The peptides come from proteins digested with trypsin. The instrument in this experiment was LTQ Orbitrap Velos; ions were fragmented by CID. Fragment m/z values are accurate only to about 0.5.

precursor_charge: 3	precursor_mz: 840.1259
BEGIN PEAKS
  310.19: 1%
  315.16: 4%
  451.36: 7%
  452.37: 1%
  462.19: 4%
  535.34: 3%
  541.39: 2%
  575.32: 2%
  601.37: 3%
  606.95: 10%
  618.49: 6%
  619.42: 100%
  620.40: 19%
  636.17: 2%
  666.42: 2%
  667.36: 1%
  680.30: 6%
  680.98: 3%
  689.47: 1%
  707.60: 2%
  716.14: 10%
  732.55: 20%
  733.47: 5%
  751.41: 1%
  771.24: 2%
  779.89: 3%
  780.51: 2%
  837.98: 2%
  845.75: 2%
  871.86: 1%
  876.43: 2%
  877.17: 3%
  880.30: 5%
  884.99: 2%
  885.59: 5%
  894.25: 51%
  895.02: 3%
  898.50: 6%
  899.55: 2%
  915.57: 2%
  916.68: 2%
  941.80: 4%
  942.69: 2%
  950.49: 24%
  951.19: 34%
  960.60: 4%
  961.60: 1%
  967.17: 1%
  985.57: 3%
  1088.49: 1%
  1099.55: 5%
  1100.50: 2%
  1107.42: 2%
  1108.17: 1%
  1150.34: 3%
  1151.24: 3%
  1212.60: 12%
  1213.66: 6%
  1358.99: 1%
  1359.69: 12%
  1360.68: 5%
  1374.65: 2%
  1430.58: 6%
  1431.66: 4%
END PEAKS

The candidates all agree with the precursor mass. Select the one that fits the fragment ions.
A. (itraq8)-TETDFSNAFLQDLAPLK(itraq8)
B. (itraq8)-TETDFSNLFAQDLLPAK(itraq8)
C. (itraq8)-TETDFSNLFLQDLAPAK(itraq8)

Candidate B: (itraq8)-TETDFSNLFAQDLLPAK(itraq8). The b and y ion matches total 15 for A, 18 for B and 13 for C.

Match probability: 0.99
Identified fragments:
| m/z | ion |
|---|---|
| 451.36 | y1 |
| 619.42 | y3 |
| 732.55 | y4 |
| 960.60 | y6 |
| 535.34 | b2 |
| 751.41 | b4 |
| 898.50 | b5 |
| 985.57 | b6 |
| 1099.55 | b7 |
| 1212.60 | b8 |
| 606.95 | b8++ |
| 1359.69 | b9 |
| 680.30 | b9++ |
| 1430.58 | b10 |
| 716.14 | b10++ |
| 779.89 | b11++ |
| 894.25 | b13++ |
| 950.49 | b14++ |
| 601.37 | y3-H2O |
| 452.37 | y1 isotope |
| 620.40 | y3 isotope |
| 899.55 | b5 isotope |
| 961.60 | y6 isotope |
| 1100.50 | b7 isotope |
| 1213.66 | b8 isotope |
| 1360.68 | b9 isotope |
| 1431.66 | b10 isotope |